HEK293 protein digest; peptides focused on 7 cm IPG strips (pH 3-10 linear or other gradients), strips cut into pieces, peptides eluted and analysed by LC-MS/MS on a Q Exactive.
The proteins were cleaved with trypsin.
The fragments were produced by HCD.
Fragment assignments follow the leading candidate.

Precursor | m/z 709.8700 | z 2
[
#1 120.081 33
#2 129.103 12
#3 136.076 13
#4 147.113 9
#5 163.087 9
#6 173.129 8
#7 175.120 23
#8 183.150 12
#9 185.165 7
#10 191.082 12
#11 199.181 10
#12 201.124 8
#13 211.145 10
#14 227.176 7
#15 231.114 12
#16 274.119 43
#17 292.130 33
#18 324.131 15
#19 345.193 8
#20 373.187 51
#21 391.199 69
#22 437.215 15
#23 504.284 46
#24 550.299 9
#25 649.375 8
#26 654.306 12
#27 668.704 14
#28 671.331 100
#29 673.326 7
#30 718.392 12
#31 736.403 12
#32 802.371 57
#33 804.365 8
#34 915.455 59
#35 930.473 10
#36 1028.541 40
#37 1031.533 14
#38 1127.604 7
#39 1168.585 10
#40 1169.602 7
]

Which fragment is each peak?
y1 (175.120), y6 (671.331), y7 (802.371), y8 (915.455), y9 (1028.541), y10 (1127.604), b1 (191.082), b2 (292.130), b3 (391.199), b4 (504.284), y6-NH3 (654.306), b2-H2O (274.119), b3-H2O (373.187), a1 (163.087), int. TV-CO (173.129), int. LL-CO (199.181), int. TV (201.124), int. LL (227.176), imm. F (120.081)

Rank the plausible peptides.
{"[+43.0058]-FTVLLMPNGPMR": "99%"}